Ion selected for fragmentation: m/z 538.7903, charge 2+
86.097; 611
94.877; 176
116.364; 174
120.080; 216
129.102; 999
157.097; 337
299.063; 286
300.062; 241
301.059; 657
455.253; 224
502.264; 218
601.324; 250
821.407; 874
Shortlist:
  GVVGYVETPR (confidence 0.90)
PTMs: none; Formula: C48H77N13O15; Monoisotopic mass: 1075.5662 Da; Precursor error: -0.2 ppm; Explained intensity: 51%; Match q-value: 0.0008; From protein: Large ribosomal subunit protein uL3 (RPL3, P14126); Species: Saccharomyces cerevisiae; Precursor neutral mass: 1075.566 Da; Order not fixed by the main ion series: G1-V2, G4-Y5, E7-R10
Interpreted peaks:
mz,ion
129.102,a2
157.097,b2
502.264,y4
601.324,y5
821.407,y7

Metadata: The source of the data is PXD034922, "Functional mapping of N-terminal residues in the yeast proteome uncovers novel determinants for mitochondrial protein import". The specimen is from Saccharomyces cerevisiae. Conditions of this sample: strain: BY4741; material: cells; genotype: MAK3-protein A tagged; treatment: bait Mak3p (NatC); extract: IgG affinity purification of translating ribosomes (sel-TRAP). Enzyme: trypsin. MS/MS on Q Exactive, fragmentation by HCD.